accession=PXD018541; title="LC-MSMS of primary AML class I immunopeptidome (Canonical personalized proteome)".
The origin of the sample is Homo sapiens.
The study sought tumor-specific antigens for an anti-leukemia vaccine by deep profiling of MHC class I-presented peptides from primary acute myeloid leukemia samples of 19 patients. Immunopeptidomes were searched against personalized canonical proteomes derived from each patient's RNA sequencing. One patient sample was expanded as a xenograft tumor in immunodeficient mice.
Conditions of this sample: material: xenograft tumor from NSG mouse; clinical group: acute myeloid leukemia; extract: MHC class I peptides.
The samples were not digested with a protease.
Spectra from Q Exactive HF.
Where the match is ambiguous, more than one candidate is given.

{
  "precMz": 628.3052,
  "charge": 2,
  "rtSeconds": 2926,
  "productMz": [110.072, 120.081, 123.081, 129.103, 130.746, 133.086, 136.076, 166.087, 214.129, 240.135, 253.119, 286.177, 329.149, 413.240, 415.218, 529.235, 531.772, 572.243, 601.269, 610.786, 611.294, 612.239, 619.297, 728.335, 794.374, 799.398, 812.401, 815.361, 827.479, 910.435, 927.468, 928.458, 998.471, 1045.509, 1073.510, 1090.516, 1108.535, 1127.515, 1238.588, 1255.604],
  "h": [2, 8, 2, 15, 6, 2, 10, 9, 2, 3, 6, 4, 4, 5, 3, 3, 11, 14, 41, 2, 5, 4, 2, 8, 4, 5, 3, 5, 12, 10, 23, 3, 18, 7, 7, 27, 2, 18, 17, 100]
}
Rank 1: KEADRAQQYF
Match confidence: firm
Modifications: none
Chemical formula: C55H82N16O18
Calculated mass: 1254.5993 Da
Precursor mass error: -2.7 ppm
Bonds covered: 6 of 9
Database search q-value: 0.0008
From protein: Formin-binding protein 1 (FNBP1, Q96RU3)
Order not fixed by the main ion series: A3-D4, R5-Q7
Ion assignments:
| m/z | ion |
|---|---|
| 120.081 | immonium F |
| 136.076 | immonium Y |
| 166.087 | y1 |
| 240.135 | b2-H2O |
| 329.149 | y2 |
| 619.297 | precursor-H2O++ |
| 799.398 | b7 |
| 812.401 | y6 |
| 910.435 | b8-NH3 |
| 927.468 | b8 |
| 998.471 | y8 |
| 1073.510 | b9-NH3 |
| 1090.516 | b9 |
| 1127.515 | y9 |
| 1255.604 | precursor |